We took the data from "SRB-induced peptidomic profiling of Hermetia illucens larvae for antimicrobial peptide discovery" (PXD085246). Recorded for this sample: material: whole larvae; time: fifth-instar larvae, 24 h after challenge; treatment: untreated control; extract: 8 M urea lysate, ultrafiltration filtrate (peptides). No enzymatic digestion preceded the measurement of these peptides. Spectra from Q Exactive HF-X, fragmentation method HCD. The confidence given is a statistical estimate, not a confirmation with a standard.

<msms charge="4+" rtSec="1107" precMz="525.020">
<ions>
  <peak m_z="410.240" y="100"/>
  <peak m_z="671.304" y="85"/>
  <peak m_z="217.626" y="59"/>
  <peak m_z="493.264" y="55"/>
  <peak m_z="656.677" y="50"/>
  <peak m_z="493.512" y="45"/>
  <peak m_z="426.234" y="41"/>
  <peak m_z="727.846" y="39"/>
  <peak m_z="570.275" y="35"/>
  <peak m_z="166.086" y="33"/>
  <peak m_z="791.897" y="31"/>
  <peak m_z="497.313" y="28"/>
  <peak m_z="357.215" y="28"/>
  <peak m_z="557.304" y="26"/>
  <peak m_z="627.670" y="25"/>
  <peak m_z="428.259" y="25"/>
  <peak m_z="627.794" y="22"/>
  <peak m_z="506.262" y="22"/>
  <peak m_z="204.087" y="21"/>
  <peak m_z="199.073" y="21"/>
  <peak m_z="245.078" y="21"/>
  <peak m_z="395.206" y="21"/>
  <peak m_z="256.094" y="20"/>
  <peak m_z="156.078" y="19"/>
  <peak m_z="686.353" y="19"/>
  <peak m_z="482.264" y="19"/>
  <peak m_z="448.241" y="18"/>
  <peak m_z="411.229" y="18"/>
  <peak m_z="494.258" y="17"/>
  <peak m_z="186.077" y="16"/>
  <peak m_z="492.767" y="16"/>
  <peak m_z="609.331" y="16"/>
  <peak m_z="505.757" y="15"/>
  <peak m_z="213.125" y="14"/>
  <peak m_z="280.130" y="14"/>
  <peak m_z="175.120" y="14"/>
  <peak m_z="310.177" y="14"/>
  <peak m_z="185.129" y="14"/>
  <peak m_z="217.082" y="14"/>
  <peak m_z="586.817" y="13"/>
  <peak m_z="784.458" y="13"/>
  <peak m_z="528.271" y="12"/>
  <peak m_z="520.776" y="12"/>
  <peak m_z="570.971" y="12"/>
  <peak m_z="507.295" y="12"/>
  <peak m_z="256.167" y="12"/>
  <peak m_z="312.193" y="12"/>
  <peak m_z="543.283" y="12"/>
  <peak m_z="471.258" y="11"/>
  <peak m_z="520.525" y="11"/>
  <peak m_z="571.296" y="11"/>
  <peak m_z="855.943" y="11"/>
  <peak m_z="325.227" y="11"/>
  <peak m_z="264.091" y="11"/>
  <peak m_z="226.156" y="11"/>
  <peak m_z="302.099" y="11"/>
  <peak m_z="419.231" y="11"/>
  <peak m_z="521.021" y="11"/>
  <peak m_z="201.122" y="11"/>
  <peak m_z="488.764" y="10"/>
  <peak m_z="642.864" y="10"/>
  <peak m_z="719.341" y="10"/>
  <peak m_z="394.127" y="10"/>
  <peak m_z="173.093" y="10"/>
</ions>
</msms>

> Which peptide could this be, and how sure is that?
  [+42.0106]-SSGLKKISDEDRESKYGR | near certain

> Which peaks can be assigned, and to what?
ion	m/z
y1	175.120
y3	395.206
y7++	448.241
y8++	505.757
y9++	570.275
y10++	627.794
y11++	671.304
y12++	727.846
y13++	791.897
y13+++	528.271
y14++	855.943
y14+++	570.971
y16+++	627.670
y17+++	656.677
b2	217.082
y12-NH3++	719.341
b2-H2O	199.073
b3-H2O	256.094
b9-NH3++	471.258
precursor-H2O++++	520.525
precursor-H2O++++ 13C	520.776

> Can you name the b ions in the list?
b2.

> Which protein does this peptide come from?
H(+)-transporting two-sector ATPase (HERILL_LOCUS10253, A0A411NQB8), residues 2 to 19.

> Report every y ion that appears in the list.
y1, y3, y7, y8, y9, y10, y11, y12, y13, y14, y16 and y17.

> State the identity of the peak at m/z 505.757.
The ion observed at m/z 505.757 is y8++. It represents the last 8 residues (DRESKYGR), charge 2+.